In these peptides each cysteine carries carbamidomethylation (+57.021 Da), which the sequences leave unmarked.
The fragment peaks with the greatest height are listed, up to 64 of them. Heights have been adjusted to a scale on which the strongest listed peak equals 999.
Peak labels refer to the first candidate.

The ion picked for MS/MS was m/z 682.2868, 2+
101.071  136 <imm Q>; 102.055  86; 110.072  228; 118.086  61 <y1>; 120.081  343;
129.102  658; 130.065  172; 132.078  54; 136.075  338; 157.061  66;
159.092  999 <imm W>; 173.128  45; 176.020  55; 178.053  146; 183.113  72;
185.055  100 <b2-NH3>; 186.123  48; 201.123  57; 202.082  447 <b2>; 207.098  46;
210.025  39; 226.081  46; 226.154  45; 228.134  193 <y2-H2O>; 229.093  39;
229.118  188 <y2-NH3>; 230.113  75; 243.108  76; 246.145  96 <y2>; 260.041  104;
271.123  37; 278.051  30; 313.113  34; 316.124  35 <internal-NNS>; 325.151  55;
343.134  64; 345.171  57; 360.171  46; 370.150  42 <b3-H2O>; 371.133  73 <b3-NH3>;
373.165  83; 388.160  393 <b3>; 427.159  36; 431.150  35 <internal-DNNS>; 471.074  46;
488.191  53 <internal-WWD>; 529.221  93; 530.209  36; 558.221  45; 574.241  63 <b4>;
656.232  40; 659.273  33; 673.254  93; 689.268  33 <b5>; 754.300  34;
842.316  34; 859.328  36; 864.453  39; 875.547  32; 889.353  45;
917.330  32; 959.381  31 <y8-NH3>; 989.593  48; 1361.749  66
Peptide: SNWWDNNSNQV (confidence 0.99)
Formula: C58H78N18O21; Share of listed intensity explained: 42%; Cleavages seen: 6 of 10; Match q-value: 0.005; Residues whose order the peaks leave open: S1-N2, N6-N9

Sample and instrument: The sample is from Mus musculus. Sample conditions: material: pancreas; extract: peptides, guanidine HCl extraction and solid phase extraction, reduced and alkylated. The experiment did not involve protease digestion of the sample. Spectra from Q Exactive.